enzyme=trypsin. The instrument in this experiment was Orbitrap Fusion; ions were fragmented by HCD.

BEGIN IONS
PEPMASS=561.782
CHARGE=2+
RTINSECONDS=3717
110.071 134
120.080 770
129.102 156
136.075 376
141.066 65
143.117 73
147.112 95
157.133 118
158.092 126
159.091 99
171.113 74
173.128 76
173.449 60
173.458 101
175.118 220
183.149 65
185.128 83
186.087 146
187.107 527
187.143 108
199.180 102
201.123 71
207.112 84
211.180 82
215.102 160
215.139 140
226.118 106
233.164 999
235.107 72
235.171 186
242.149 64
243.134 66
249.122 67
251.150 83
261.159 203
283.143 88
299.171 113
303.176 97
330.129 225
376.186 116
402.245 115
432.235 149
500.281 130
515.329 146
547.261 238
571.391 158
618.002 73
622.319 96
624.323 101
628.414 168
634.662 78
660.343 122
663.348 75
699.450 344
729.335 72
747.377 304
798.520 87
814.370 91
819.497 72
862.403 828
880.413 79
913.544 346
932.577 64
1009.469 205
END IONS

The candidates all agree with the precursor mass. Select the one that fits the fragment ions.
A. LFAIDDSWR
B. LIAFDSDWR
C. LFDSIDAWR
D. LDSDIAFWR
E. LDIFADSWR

LFDSIDAWR (C). Matched b and y ions by option: 4 for A, 2 for B, 9 for C, 2 for D and 2 for E.

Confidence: firm, 99%
Fragment matches:
- 120.080: immonium F
- 158.092: y1-NH3
- 159.091: immonium W
- 173.128: SI-CO internal
- 175.118: y1
- 201.123: SI internal
- 233.164: a2
- 261.159: b2
- 376.186: b3
- 432.235: y3
- 547.261: y4
- 660.343: y5
- 747.377: y6
- 862.403: y7
- 1009.469: y8